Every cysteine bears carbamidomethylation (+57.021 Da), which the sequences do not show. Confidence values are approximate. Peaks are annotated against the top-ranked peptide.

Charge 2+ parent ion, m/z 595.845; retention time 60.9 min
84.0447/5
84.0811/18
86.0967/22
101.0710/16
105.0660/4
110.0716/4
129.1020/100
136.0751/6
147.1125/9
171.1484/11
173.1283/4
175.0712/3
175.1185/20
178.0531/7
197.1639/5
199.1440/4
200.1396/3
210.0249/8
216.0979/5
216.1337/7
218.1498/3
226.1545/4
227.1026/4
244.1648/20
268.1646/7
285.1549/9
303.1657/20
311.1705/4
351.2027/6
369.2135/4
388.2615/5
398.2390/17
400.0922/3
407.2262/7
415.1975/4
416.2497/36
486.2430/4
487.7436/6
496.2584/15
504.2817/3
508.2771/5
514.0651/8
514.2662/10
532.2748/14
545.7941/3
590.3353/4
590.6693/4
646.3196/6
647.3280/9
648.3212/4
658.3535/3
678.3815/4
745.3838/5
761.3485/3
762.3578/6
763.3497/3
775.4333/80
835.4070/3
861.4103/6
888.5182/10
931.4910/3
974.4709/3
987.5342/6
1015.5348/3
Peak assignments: {"Imm-K-NH3": 84.0811, "Imm-L/I": 86.0967, "y1-H2O": 129.1020, "Imm-Y": 136.0751, "y1": 147.1125, "b2": 175.0712, "y2-H2O": 226.1545, "y2": 244.1648, "internal-PAV": 268.1646, "b3-H2O": 285.1549, "b3": 303.1657, "internal-PAVT": 369.2135, "b4-H2O": 398.2390, "y3": 407.2262, "b4": 416.2497, "y4": 508.2771, "internal-PAVTY": 532.2748, "y6": 678.3815, "y7": 775.4333, "y8": 888.5182}
Peptide call: SSKIPAVTYPK
How sure: 99%
Modifications: none | Monoisotopic mass: 1189.6707 Da | Matched intensity: 61% | Bonds covered: 8 of 10 | Organism: Homo sapiens | Stretches of unproven order: A6-V7

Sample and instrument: Species in the dataset: Homo sapiens and Mus musculus. The proteins underwent trypsin digestion. MS instrument: Q Exactive.